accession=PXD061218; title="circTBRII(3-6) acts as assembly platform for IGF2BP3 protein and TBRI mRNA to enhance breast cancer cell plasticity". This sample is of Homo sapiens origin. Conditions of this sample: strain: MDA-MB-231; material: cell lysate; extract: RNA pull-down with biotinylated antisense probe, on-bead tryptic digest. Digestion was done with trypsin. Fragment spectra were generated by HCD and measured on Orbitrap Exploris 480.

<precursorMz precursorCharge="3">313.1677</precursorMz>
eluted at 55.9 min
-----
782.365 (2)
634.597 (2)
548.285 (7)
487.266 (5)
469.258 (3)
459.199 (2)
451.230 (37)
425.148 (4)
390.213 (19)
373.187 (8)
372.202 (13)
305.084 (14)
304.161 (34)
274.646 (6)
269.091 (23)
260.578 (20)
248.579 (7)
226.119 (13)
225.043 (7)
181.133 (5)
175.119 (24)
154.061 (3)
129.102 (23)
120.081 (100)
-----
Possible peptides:
1. KNFPFER | 99%
PTMs: none; Chemical formula: C44H64N12O11; Monoisotopic mass: 936.4818 Da; Intensity explained: 71%; Backbone bonds with an ion: 4 of 6; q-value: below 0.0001; From protein: U5 small nuclear ribonucleoprotein 200 kDa helicase (SNRNP200, O75643); Location: 1146-1152; Organism: Homo sapiens; Measured neutral mass: 936.481 Da; Stretches of unproven order: K1-F3
Explained peaks: 120.08 is F immonium; 175.12 is y1+; 226.12 is y3++; 274.65 is y4++; 304.16 is y2+; 372.20 is b3-H2O+; 373.19 is b3-NH3+; 390.21 is b3+; 451.23 is y3+; 469.26 is b4-H2O+; 487.27 is b4+; 548.29 is y4+